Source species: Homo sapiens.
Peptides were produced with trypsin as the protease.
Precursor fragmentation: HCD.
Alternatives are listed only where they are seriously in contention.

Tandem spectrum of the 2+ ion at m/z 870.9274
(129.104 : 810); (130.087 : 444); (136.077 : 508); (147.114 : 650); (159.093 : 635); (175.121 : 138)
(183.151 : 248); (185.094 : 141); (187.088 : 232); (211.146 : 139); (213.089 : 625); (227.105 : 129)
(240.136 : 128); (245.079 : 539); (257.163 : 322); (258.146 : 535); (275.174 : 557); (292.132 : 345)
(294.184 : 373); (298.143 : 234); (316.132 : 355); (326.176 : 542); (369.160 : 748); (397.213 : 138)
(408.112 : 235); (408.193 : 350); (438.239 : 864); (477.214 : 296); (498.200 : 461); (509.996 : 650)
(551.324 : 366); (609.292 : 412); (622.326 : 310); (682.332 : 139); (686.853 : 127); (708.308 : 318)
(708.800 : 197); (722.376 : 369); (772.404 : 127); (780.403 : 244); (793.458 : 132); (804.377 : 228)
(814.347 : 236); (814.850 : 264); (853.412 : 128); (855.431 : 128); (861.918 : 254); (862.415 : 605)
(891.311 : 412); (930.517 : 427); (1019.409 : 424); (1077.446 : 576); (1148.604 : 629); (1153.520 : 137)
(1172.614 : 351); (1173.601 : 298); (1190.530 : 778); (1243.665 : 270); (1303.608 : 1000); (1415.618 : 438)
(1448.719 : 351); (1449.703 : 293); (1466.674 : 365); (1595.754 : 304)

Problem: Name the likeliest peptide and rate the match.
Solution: (pyro)-QAWEANQHELLYQK, 99%

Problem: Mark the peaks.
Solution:
ion	m/z
y1-H2O	129.10
y1-NH3	130.09
Y immonium	136.08
y1	147.11
W immonium	159.09
y2-H2O	257.16
y2-NH3	258.15
y2	275.17
internal-YQ	292.13
internal-WE	316.13
b3	369.16
y3	438.24
b4	498.20
y4	551.32
y10²⁺	622.33
y11²⁺	686.85
y6	793.46
p-H2O²⁺	861.92
p-NH3²⁺	862.42
y7	930.52
b9	1077.45
y9	1172.61
b10	1190.53
y10	1243.67
b11	1303.61
b12	1466.67

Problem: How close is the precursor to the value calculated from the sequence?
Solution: Calc. m/z 870.9206, error +7.8 ppm.

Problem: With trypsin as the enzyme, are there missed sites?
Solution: Missed sites: 0.